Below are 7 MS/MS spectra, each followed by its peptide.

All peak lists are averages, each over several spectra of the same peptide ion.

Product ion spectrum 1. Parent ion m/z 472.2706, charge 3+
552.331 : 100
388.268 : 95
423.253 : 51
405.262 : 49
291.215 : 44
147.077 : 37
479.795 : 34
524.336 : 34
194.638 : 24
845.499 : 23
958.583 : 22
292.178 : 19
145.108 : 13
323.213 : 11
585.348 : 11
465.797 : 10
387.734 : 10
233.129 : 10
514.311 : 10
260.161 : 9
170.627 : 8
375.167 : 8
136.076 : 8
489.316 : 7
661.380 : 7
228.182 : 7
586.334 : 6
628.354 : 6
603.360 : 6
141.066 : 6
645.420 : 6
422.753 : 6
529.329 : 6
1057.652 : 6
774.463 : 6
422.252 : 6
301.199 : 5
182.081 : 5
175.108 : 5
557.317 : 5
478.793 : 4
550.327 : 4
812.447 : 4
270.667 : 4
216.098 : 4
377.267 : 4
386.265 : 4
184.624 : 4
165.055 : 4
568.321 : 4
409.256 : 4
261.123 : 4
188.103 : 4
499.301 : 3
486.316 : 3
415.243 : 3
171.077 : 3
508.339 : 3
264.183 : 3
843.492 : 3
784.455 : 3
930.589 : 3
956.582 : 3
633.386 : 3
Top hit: [iTRAQ4plex]-FLFPYNTPK[iTRAQ4plex] (99%)
Matched intensity: 56%
Fragment annotation:
136.076 → Y immonium
145.108 → intact tag
188.103 → internal-NT-CO
194.638 → y2++
216.098 → internal-NT
233.129 → internal-PY-CO
261.123 → internal-PY
264.183 → a1+
291.215 → y1+
292.178 → b1+
375.167 → internal-PYN
377.267 → a2+
388.268 → y2+
405.262 → b2+
489.316 → y3+
524.336 → a3+
552.331 → b3+
585.348 → y4-H2O+
586.334 → y4-NH3+
603.360 → y4+
784.455 → a5+
812.447 → b5+

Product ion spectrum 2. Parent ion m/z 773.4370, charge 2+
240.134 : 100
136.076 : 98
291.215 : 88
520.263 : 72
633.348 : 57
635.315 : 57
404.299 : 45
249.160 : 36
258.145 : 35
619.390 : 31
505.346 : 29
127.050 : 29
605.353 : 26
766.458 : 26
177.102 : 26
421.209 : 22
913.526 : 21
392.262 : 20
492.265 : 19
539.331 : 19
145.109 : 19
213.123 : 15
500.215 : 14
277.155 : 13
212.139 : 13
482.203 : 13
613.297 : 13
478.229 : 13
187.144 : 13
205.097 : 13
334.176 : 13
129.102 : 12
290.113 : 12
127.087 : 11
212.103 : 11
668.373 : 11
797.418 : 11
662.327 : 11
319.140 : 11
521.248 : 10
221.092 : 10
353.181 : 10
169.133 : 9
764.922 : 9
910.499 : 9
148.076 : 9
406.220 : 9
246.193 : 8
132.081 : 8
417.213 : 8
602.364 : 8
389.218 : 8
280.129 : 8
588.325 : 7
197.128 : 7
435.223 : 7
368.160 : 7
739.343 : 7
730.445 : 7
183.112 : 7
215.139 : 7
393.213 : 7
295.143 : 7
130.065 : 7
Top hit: [iTRAQ4plex]-FNNLFFNTLK[iTRAQ4plex] (99%)
Matched intensity: 35%
Fragment annotation:
145.109 → intact tag
291.215 → y1+
404.299 → y2+
406.220 → b2+
492.265 → a3+
505.346 → y3+
520.263 → b3+
602.364 → y4-NH3+
605.353 → a4+
619.390 → y4+
633.348 → b4+
764.922 → precursor-NH3++
766.458 → y5+
913.526 → y6+

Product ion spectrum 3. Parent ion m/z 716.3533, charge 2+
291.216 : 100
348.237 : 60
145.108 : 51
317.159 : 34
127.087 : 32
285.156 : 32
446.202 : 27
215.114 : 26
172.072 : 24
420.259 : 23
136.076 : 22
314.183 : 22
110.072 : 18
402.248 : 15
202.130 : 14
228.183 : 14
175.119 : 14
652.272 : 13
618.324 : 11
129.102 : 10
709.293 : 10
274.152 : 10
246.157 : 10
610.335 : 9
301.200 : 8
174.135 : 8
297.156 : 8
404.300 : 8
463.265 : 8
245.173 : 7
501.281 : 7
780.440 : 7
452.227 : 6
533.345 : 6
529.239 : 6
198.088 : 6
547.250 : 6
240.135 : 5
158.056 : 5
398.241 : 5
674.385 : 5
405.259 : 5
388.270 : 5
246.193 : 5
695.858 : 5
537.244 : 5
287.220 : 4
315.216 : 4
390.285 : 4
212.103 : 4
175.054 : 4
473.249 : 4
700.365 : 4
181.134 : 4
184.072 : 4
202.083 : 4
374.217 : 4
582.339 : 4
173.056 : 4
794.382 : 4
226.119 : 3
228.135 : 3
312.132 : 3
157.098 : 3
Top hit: [iTRAQ4plex]-GDYGDGIFDGK[iTRAQ4plex] (99%)
Matched intensity: 43%
Fragment annotation:
136.076 → Y immonium
145.108 → intact tag
174.135 → a1+
202.130 → b1+
291.216 → y1+
317.159 → b2+
348.237 → y2+
452.227 → a3+
463.265 → y3+
537.244 → b4+
610.335 → y4+
652.272 → b5+
709.293 → b6+
780.440 → y6+

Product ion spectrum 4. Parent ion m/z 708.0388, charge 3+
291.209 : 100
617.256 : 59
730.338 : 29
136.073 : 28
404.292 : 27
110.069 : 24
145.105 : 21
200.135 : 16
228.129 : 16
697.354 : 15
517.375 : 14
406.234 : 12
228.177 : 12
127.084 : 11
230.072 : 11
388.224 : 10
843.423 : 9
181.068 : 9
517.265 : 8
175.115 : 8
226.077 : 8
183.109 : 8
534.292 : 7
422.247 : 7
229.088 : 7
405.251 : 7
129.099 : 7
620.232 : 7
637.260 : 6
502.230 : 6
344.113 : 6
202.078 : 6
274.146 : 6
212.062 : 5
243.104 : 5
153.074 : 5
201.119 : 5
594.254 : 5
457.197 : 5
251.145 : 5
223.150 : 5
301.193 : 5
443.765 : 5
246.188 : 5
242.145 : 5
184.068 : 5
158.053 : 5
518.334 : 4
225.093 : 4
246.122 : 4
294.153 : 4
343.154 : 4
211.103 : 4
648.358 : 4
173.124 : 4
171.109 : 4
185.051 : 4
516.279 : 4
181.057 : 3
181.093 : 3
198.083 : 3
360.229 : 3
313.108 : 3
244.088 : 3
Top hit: [iTRAQ4plex]-ENNDIIQNLNIYQDK[iTRAQ4plex] (99%)
Matched intensity: 61%
Fragment annotation:
136.073 → Y immonium
145.105 → intact tag
200.135 → internal-NL-CO
202.078 → internal-ND-CO
228.129 → internal-NL
229.088 → internal-NN
230.072 → internal-ND
242.145 → internal-IQ
243.104 → internal-QN
244.088 → internal-QD
274.146 → b1+
291.209 → y1+
343.154 → internal-NDI
344.113 → internal-NND
388.224 → y2-H2O+
406.234 → y2+
457.197 → internal-NNDI
502.230 → b3+
516.279 → y3-H2O+
517.265 → y3-NH3+
534.292 → y3+
617.256 → b4+
697.354 → y4+
730.338 → b5+
843.423 → b6+

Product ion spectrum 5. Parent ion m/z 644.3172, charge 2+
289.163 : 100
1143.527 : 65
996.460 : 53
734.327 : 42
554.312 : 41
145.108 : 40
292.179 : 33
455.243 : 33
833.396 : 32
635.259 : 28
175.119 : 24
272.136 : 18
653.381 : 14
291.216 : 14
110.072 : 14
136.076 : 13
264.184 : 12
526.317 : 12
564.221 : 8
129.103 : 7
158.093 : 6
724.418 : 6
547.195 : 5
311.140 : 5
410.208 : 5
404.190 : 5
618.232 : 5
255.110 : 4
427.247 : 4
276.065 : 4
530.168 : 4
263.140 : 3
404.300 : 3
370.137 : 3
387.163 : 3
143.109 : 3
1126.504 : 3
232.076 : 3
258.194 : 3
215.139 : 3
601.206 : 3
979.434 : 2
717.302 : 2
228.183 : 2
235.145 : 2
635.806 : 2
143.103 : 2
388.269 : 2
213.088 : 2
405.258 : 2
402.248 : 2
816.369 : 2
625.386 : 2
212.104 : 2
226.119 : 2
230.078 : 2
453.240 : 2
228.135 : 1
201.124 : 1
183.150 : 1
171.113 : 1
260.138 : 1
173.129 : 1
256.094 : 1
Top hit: [iTRAQ4plex]-FYVVAC[Carbamidomethyl]DNR (99%)
Matched intensity: 78%
Fragment annotation:
136.076 → Y immonium
145.108 → intact tag
158.093 → y1-NH3+
171.113 → internal-VA
175.119 → y1+
230.078 → internal-DN
232.076 → internal-AC[Carbamidomethyl]
235.145 → internal-YV-CO
263.140 → internal-YV
264.184 → a1+
272.136 → y2-NH3+
276.065 → internal-C[Carbamidomethyl]D
289.163 → y2+
292.179 → b1+
387.163 → y3-NH3+
404.190 → y3+
427.247 → a2+
455.243 → b2+
526.317 → a3+
547.195 → y4-NH3+
554.312 → b3+
564.221 → y4+
618.232 → y5-NH3+
625.386 → a4+
635.259 → y5+
635.806 → precursor-NH3++
653.381 → b4+
717.302 → y6-NH3+
724.418 → b5+
734.327 → y6+
816.369 → y7-NH3+
833.396 → y7+
979.434 → y8-NH3+
996.460 → y8+

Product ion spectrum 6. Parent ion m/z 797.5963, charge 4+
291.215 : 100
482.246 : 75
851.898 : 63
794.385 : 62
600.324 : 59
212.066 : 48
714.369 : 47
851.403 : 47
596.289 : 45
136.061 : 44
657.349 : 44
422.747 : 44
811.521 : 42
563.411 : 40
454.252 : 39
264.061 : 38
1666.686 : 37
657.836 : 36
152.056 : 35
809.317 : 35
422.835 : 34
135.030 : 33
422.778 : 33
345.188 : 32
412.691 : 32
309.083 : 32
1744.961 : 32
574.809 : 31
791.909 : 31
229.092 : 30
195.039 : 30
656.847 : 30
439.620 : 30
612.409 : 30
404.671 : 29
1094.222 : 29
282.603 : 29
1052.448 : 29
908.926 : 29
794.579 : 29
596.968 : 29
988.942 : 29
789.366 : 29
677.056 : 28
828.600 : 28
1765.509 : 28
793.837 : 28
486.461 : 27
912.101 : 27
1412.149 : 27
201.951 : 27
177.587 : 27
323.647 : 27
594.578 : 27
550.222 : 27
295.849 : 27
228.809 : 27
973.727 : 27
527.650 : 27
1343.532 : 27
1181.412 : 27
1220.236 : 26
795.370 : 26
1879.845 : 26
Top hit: [iTRAQ4plex]-EAHNNNC[Carbamidomethyl]NNC[Carbamidomethyl]NNC[Carbamidomethyl]NNC[Carbamidomethyl]NNTFK[iTRAQ4plex]K[iTRAQ4plex] (99%)
Matched intensity: 32%
Fragment annotation:
291.215 → y1+
345.188 → b2+
412.691 → b6++
454.252 → a3+
482.246 → b3+
563.411 → y2+
596.289 → b4+
600.324 → y7++
657.349 → y8++
714.369 → y9++
794.385 → y10++
811.521 → y4+
851.403 → y11++
851.898 → y11++ M+1

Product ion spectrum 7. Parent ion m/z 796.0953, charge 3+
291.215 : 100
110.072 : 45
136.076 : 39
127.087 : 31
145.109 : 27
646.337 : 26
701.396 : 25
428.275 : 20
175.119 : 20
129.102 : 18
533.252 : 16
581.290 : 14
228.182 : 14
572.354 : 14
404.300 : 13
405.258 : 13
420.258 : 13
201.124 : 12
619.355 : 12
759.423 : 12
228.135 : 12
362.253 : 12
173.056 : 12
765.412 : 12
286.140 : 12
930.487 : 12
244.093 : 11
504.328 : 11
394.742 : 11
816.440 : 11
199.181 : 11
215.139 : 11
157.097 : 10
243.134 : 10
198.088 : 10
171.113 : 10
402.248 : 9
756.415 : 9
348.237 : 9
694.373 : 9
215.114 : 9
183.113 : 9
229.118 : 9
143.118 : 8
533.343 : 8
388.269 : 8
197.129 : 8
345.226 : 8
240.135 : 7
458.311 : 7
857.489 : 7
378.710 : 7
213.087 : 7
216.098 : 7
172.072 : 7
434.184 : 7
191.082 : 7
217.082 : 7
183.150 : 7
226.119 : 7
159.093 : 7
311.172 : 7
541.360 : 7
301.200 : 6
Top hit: [iTRAQ4plex]-EC[Carbamidomethyl]VLIGNIETAVELC[Carbamidomethyl]LHK[iTRAQ4plex] (99%)
Matched intensity: 35%
Fragment annotation:
110.072 → H immonium
145.109 → intact tag
291.215 → y1+
428.275 → y2+
434.184 → b2+
533.252 → b3+
541.360 → y3+
646.337 → b4+
701.396 → y4+
759.423 → b5+
816.440 → b6+
930.487 → b7+

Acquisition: The sample under study is from Plasmodium falciparum. Fragment ions were generated by HCD.